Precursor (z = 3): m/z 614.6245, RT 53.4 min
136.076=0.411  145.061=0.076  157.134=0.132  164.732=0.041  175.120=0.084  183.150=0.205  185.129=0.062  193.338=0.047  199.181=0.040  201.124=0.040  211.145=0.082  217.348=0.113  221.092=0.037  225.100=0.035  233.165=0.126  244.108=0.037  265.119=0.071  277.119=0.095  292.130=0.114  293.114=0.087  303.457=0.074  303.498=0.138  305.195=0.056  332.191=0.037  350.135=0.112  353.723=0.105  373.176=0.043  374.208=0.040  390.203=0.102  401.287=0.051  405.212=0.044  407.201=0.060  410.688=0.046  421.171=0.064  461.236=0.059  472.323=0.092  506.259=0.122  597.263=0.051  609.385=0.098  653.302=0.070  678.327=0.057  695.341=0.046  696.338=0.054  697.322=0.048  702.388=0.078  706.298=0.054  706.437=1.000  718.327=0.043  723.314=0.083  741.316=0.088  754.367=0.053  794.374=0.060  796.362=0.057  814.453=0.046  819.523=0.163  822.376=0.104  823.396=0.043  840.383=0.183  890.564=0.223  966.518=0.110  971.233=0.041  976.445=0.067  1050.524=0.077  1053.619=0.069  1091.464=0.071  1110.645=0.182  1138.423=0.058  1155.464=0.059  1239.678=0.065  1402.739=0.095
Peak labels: 175.12: y1+, 405.21: y3+, 506.26: y4+, 653.30: y5+, 1155.46: y10+, 185.13: b2+, 461.24: b4+, 1091.46: y10-CH4SO+, 1138.42: y10-NH3+, 157.13: a2+
Interpretation: AIFELIDSGNEM[Oxidation]TTER - 90%
PTMs: oxidation on M12
Chemical formula: C77H124N20O30S
Calculated monoisotopic mass: 1840.8513 Da
Backbone bonds with an ion: 7 of 15
Protein match: ethanolamine-phosphate cytidylyltransferase (Pect, Q9VK25)
Species: Drosophila melanogaster
Measured neutral mass: 1840.852 Da
Order not shown by the fragments: A1-I2, F3-E4, D7-E11, T14-E15

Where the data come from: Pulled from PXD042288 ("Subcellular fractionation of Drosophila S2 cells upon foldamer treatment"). The sample was taken from Drosophila melanogaster. The sample: material: cultured cells; medium: Schneider's Drosophila medium; time: 48 h. Digest: trypsin. The fragmentation method was HCD, and the measurements were made on Q Exactive HF.